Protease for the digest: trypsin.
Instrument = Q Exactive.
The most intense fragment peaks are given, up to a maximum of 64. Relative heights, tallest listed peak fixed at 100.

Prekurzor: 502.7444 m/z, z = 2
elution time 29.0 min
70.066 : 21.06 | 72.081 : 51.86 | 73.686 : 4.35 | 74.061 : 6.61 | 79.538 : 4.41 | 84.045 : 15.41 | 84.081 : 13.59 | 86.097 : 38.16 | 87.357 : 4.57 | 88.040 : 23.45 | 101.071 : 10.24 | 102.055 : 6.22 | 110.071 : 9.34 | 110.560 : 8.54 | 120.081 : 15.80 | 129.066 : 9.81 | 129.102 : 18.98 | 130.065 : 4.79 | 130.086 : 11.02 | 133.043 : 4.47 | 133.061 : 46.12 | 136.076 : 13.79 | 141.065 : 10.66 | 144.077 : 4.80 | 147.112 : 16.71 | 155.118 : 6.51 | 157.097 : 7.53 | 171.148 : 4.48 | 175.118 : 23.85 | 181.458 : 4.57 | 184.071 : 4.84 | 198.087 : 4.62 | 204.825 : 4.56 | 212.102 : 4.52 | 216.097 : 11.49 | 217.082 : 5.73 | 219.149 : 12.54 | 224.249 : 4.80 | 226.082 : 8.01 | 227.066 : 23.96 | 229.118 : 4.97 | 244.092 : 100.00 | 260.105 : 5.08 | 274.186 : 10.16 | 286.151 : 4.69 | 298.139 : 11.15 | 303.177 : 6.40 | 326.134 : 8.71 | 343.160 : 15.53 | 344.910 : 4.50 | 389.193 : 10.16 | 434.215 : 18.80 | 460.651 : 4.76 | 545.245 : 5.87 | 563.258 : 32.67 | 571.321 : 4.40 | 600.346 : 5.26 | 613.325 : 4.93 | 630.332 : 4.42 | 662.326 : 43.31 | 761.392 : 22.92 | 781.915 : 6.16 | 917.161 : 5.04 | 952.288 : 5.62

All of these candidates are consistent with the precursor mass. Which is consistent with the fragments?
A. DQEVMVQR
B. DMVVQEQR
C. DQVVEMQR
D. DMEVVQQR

Result: C, DQVVEMQR. How many b and y ions does each candidate match? 4 for A, 2 for B, 8 for C and 2 for D.

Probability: 99%
What each peak is: imm V 72.081, imm E-H2O 84.045, a1 88.040, imm Q 101.071, imm E 102.055, y1 175.118, a2 216.097, b2-H2O 226.082, b2-NH3 227.066, int VE 229.118, b2 244.092, int MQ 260.105, y2-NH3 286.151, y2 303.177, b3-NH3 326.134, b3 343.160, y3 434.215, y4-H2O 545.245, y4 563.258, y5 662.326, y6 761.392